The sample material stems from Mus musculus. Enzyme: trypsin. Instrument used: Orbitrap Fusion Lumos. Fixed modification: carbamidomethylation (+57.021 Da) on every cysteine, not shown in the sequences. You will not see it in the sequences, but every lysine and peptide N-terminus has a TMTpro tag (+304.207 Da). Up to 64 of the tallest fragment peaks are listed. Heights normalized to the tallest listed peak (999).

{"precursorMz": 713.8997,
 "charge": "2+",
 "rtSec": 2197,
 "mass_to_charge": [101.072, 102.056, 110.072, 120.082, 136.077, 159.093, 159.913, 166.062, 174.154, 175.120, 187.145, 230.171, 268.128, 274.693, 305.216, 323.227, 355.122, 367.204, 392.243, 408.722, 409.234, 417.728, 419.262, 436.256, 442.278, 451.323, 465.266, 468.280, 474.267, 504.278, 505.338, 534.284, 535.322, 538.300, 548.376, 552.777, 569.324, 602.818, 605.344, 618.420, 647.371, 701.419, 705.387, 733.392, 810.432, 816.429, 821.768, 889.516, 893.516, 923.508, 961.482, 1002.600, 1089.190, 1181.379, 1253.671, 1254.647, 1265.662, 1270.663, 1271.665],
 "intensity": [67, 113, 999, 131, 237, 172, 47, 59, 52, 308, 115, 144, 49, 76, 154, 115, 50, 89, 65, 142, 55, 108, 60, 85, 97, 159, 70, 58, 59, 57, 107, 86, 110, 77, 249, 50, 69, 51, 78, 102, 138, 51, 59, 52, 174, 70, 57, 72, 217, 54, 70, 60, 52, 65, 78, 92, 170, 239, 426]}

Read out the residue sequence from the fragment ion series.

Charge 2+ and m/z 713.8997 put the neutral mass of the precursor at 1425.785 Da.

y series, reading in from the C-terminus, initial value water plus a proton (19.018):
y1 175.120: +156.102 = R
y 504.278: +329.158 = a stretch that the mass alone does not identify
y 893.516: +389.238 = a stretch that the mass alone does not identify
What remains between the final y ion and the whole peptide (MH+)? 533.28 = a gap that fits D + N, after taking off the terminal +304.21 (order open)

Beginning at a proton (1.007), read the b ions from the N-terminus:
b1 419.262: +418.255 = N with the terminal +304.21
b2 534.284: +115.022 = D
b3 647.371: +113.087 = L/I
b4 810.432: +163.061 = Y
b5 923.508: +113.076 = L/I

Combined: NDLYL(329.158 Da)R. These steps give only the mass of each gap. Mass does not tell L from I, so L stands for either.

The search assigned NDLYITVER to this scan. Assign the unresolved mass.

329.158: TVE, 329.159 by calculation
The whole peptide comes to 1425.779 Da, against 1425.785 measured.

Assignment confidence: very high, 99%
Explained peaks: y1 = 175.120, y4 = 504.278, y7 = 893.516, b1 = 419.262, b2 = 534.284, b3 = 647.371, b4 = 810.432, b5 = 923.508, prec-NH3^2 = 705.387, imm. E = 102.056, imm. Y = 136.077, intact tag = 305.216